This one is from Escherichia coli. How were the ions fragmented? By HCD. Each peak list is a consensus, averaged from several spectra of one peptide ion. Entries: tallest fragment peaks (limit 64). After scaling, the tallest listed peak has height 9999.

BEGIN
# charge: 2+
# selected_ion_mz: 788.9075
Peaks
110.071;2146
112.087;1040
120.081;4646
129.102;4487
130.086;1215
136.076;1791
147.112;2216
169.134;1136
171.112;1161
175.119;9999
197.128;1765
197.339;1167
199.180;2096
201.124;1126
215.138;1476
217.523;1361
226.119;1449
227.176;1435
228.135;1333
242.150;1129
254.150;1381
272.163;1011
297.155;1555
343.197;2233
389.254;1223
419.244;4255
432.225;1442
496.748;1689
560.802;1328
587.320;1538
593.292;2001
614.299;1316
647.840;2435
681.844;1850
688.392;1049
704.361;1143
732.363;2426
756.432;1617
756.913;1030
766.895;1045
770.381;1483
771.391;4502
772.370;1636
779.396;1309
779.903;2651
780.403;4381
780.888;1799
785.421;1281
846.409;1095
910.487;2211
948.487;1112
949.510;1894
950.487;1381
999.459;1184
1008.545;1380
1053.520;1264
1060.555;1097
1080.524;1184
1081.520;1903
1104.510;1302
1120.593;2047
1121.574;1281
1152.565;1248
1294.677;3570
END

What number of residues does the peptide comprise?
Residues: 14.

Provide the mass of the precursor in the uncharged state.
Neutral mass = 2 × (m/z − 1.00728) = 1575.800 Da.

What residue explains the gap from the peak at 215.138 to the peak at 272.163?
That is a gap of 57.025, so it matches glycine (G) (residue mass 57.021).

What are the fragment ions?
175.119 -> y1+ +R; 432.225 -> y7++; 496.748 -> y8++ +E; 681.844 -> y12++; 732.363 -> y13++ +T; 215.138 -> b2+ +LT; 272.163 -> b3+ +G; 343.197 -> b4+ +A; 785.421 -> b8+; 704.361 -> y5-NH3+; 846.409 -> y7-NH3+; 1104.510 -> y9-NH3+; 197.128 -> b2-H2O+; 254.150 -> b3-H2O+; 1081.520 -> b11-H2O+; 779.903 -> prec-H2O++; 780.403 -> prec-NH3++; 242.150 -> int(GAL); 112.087 -> immonium R-NH3; 120.081 -> immonium F

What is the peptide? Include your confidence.
LTGALEEAANEFRR (prob. 0.99)

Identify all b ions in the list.
b2, b3, b4 and b8.

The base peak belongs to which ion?
The peak at m/z 175.119 is the ion y1+, which here means the last residue (R), charge 1+.